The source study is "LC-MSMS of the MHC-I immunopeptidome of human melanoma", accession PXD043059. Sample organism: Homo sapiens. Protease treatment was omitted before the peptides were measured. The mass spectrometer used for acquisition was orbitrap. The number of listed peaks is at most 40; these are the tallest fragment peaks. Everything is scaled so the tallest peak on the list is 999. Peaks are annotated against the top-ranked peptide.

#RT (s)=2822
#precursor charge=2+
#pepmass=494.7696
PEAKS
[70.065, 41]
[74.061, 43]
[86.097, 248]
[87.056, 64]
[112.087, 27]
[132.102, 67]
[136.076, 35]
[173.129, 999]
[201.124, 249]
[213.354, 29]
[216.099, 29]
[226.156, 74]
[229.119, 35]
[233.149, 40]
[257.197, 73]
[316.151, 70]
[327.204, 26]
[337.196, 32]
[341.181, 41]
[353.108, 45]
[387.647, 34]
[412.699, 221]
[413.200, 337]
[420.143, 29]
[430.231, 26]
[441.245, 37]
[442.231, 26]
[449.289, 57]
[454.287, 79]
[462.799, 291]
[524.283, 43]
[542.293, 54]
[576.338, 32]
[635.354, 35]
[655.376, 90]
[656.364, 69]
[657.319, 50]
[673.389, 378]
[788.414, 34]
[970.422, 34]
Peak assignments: 132.102 [y(1)] | 233.149 [y(2)] | 576.338 [y(5)] | 673.389 [y(6)] | 337.196 [y(6) 2+] | 788.414 [y(7)] | 201.124 [b(2)] | 316.151 [b(3)] | 413.200 [b(4)] | 430.231 [y(4)-H2O] | 655.376 [y(6)-H2O] | 656.364 [y(6)-NH3] | 173.129 [a(2)] | 216.099 [internal-TN] | 226.156 [internal-PK] | 229.119 [internal-LD] | 327.204 [internal-PKT] | 341.181 [internal-DPK] | 441.245 [internal-PKTN] | 442.231 [internal-DPKT] | 542.293 [internal-PKTNT] | 70.065 [imm P] | 74.061 [imm T] | 86.097 [imm L/I] | 87.056 [imm N]
Top hit: SLDPKTNTL [very high]
Monoisotopic mass: 987.5237 Da
Mass error: +1.0 ppm
Backbone bonds with an ion: 5 of 8
Observed mass: 987.525 Da
Order not shown by the fragments: S1-L2, K5-N7